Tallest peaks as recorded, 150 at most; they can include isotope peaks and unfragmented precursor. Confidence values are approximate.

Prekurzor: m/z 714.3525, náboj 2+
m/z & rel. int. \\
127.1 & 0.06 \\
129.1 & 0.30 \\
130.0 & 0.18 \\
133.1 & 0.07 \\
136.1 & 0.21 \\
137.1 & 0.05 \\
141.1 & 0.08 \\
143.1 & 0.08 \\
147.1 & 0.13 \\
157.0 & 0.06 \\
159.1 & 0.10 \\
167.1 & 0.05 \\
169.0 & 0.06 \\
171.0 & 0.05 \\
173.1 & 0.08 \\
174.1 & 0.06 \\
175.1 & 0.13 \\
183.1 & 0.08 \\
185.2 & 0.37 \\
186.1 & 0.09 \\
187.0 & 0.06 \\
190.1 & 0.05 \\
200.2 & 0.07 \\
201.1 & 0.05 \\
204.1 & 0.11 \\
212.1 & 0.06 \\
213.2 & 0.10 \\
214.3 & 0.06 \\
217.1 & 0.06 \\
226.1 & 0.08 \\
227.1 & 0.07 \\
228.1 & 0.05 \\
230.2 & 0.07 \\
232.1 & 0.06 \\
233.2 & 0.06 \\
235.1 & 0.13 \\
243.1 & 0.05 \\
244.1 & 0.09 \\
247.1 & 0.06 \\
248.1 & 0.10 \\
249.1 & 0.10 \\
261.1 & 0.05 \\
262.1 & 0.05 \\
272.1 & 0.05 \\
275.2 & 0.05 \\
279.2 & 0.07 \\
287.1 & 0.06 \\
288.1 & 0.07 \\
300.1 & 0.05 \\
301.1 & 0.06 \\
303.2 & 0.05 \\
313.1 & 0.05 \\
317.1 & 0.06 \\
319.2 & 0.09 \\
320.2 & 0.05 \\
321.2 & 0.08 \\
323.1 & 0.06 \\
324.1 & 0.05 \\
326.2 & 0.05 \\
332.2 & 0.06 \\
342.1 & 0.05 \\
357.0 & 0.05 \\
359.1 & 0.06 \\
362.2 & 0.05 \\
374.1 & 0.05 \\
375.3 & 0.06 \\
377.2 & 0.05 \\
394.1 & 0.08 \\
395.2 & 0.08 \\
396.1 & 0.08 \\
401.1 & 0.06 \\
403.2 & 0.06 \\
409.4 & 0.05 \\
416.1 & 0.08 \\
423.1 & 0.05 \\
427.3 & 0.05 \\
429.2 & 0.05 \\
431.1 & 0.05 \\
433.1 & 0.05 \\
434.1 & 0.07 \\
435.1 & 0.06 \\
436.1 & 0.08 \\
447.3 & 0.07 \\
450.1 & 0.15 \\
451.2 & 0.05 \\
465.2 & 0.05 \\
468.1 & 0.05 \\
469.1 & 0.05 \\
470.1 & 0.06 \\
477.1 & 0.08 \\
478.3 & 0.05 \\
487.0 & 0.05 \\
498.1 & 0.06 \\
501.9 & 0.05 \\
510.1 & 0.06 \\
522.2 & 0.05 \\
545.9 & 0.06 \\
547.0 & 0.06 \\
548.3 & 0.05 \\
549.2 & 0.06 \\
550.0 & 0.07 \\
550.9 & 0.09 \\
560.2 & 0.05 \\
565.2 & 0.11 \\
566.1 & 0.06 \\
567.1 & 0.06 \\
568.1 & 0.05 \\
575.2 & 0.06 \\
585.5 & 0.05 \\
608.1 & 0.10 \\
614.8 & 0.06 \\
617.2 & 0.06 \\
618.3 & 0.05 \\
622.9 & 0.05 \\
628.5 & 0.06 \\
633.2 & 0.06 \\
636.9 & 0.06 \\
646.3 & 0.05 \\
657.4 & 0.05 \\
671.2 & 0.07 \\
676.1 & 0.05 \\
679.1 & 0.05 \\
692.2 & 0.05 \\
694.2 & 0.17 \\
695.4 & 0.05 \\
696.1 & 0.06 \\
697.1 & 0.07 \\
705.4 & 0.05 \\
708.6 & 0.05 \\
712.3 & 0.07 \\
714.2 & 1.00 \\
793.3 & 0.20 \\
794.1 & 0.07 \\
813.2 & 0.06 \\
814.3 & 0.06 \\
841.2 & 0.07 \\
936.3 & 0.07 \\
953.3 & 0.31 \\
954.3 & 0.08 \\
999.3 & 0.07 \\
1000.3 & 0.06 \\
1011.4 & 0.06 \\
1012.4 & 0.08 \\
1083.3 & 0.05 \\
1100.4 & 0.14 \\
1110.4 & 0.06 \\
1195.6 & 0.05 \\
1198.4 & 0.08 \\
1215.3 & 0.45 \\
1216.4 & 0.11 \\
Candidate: LVN(+0.98)FC(+57.02)VEDFKR
Confidence: confident, 99%
Close rivals: none close
Molecular formula: C64H98N16O19S; Monoisotopic mass: 1426.6915 Da; Mass error: -0.7 ppm; Observed mass: 1426.690 Da; Stretches of unproven order: L1-V2, K10-R11
Peaks accounted for:
ion	m/z
a2	185.2
a3	300.1
y2	303.2
y3	450.1
y3 M+1	451.2
y4	565.2
b5-H2O	617.2
y5	694.2
parent-H2O^2	705.4
y6	793.3
y6 M+1	794.1
y7	953.3
y7 M+1	954.3
y8	1100.4
y9	1215.3
y9 M+1	1216.4

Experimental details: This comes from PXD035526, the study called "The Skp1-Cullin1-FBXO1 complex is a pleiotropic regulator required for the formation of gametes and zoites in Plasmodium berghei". The analysed material came from Plasmodium berghei anka. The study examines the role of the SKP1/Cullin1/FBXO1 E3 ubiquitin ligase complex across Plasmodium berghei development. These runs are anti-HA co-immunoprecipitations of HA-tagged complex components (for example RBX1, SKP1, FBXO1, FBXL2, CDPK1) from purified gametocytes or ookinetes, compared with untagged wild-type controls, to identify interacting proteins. Formaldehyde-fixed parasites lysed in RIPA, anti-HA magnetic bead immunoprecipitation, on-bead urea reduction/alkylation and trypsin digestion, C18 desalting; nanoLC-ESI-MS/MS DDA on Q Exactive Plus or Orbitrap Fusion Lumos, 90 min C18 gradient. Recorded for this sample: strain: ANKA; extract: anti-HA co-immunoprecipitation. MS2 resolution: low (0.5 m/z tolerance).